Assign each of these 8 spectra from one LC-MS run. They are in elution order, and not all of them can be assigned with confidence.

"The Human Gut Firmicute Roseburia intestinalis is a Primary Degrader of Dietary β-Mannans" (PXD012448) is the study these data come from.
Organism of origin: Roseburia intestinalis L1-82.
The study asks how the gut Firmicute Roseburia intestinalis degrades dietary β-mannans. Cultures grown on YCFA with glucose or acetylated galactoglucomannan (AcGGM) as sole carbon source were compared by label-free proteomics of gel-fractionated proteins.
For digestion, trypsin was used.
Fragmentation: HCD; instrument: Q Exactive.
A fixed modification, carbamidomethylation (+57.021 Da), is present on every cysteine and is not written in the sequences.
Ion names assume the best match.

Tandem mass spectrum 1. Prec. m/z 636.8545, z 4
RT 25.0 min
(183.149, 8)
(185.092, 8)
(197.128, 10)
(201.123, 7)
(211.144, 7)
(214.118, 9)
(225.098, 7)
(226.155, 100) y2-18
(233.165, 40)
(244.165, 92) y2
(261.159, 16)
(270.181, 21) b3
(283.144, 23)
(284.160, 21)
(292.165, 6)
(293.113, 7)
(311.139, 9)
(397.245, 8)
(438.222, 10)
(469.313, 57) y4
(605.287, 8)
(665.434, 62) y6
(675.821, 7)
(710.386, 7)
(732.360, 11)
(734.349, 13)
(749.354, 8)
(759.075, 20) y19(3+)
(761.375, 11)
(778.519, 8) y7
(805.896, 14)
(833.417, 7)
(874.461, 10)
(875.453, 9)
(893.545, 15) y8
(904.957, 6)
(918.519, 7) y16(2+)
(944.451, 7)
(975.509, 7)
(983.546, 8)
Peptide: GVIFYESHGKLEYKDIPVPKPK
Confidence: 90%
Runners-up: none close
Explained intensity: 54%
Cleavages seen: 7 of 21
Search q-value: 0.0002

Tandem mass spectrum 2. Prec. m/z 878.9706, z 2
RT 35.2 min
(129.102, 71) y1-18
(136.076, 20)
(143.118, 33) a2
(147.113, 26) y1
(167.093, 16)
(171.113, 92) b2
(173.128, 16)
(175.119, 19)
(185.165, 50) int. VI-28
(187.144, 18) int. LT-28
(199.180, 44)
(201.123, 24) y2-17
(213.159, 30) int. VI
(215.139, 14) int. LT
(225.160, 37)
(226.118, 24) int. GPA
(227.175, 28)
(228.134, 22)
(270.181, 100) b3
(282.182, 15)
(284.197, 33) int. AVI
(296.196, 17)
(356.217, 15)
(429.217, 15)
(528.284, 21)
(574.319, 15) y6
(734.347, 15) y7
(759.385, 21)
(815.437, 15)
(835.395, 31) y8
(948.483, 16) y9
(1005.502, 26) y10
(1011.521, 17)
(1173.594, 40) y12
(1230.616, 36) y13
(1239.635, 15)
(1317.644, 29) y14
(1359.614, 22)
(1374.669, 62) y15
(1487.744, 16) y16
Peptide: VAVIGSGPAGLTCAGDLAK
Confidence: 99%
Runners-up: none close
Explained intensity: 68%
Cleavages seen: 12 of 18
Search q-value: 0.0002

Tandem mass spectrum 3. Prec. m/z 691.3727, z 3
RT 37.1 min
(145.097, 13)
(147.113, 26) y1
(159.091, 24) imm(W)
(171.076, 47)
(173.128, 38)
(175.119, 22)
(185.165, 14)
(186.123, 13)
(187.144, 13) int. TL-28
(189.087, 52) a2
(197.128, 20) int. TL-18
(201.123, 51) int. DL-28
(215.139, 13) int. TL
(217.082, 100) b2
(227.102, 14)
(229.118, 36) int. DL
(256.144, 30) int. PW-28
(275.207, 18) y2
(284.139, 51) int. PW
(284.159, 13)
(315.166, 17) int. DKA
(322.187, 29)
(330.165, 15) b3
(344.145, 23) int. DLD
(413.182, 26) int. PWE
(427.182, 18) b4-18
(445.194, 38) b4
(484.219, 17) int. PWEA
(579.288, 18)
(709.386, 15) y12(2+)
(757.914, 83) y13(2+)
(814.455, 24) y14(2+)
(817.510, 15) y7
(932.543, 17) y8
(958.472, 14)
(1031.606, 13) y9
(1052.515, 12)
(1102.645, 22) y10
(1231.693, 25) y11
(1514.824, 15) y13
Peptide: TDLDLPWEAVDKAETLKK
Confidence: 99%
Runners-up: none close
Explained intensity: 77%
Cleavages seen: 12 of 17
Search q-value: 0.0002

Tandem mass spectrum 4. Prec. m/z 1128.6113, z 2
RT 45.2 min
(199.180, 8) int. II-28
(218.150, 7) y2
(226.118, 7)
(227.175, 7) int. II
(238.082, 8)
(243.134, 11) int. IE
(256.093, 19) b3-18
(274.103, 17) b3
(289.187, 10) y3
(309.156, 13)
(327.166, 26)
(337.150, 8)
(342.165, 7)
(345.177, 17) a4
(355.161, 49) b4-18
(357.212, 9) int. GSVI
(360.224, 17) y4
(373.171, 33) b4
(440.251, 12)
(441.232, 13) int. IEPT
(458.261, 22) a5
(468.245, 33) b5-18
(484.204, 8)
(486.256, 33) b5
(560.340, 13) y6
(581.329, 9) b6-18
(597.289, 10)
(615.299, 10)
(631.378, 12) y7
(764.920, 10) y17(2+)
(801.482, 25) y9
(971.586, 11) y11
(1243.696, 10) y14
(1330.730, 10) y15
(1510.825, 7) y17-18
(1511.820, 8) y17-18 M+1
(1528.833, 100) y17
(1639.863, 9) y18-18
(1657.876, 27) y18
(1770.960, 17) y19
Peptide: EGSVIIEPTSGNTGIGLASIAAAK
Confidence: 99%
Runners-up: none close
Explained intensity: 84%
Cleavages seen: 14 of 23
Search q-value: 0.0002

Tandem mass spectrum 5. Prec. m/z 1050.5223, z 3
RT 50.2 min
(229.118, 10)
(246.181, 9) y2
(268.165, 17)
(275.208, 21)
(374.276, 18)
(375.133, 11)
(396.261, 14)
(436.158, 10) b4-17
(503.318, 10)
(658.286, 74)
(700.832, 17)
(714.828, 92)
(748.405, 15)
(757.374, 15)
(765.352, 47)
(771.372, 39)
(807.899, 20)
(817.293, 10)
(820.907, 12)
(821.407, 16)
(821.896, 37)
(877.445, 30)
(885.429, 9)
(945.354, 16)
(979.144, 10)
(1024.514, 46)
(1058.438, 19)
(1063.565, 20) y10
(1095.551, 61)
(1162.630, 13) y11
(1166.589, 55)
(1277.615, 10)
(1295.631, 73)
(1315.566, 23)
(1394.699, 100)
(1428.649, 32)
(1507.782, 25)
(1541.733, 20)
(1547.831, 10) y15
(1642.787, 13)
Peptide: SNNHMYAQIIDDTVGNTLVSASTLDKDVK
Confidence: 60%
Runners-up: none close

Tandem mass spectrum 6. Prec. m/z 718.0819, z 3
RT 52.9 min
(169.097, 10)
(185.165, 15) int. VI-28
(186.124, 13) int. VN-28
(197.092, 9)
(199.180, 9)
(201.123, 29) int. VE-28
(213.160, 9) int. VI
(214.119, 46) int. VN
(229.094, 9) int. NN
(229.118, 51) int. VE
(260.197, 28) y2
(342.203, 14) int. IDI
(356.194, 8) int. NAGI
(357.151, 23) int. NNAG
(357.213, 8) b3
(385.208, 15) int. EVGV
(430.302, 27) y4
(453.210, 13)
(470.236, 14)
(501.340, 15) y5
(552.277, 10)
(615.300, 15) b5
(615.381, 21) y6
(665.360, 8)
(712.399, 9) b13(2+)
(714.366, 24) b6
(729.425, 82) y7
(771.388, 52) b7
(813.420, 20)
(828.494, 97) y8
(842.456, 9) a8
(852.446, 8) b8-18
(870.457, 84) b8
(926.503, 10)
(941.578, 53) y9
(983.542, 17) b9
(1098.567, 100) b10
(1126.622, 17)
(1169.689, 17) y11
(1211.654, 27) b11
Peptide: KVEEEVGVIDILVNNAGIIK
Confidence: 99%
Runners-up: none close
Explained intensity: 88%
Cleavages seen: 14 of 19
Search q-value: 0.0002

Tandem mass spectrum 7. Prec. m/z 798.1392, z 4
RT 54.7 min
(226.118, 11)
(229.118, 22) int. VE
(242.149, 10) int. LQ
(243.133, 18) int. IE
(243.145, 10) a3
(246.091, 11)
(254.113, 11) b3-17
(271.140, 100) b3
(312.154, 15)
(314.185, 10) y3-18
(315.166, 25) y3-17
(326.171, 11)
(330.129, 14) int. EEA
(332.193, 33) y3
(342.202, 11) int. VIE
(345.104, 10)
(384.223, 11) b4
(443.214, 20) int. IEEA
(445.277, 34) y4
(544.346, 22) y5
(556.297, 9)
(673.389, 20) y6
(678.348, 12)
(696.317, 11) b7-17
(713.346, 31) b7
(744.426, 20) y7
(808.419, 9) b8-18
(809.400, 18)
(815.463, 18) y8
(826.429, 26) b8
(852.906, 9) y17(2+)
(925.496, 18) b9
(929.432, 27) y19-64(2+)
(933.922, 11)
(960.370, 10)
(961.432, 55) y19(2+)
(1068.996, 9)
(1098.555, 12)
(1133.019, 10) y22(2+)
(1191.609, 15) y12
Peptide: NGVIEEALVETIGCSGMTHSAAM(ox)AAEVLQGK
Confidence: 95%
Runners-up: NGVIEEALVETIGCSGM(ox)THSAAMAAEVLQGK (prob. 5%)
The fragments leave the site open.
Explained intensity: 82%
Cleavages seen: 14 of 30
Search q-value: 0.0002

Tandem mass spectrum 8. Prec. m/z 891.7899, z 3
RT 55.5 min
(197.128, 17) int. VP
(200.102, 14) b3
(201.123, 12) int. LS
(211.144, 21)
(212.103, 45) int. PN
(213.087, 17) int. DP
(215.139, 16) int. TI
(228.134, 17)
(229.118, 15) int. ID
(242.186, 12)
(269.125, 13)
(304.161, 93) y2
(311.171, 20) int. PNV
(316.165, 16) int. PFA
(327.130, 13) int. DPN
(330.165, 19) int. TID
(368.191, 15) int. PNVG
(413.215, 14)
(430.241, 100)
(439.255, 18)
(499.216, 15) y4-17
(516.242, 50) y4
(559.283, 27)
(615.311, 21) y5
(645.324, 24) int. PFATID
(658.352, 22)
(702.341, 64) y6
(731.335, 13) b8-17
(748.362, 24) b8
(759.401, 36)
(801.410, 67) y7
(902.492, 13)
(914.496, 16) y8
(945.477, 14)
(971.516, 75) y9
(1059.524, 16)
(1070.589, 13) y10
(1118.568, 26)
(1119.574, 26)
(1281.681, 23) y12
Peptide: AGALSANYPFATIDPNVGIVSVPDER
Confidence: 90%
Runners-up: none close
Explained intensity: 66%
Cleavages seen: 11 of 25
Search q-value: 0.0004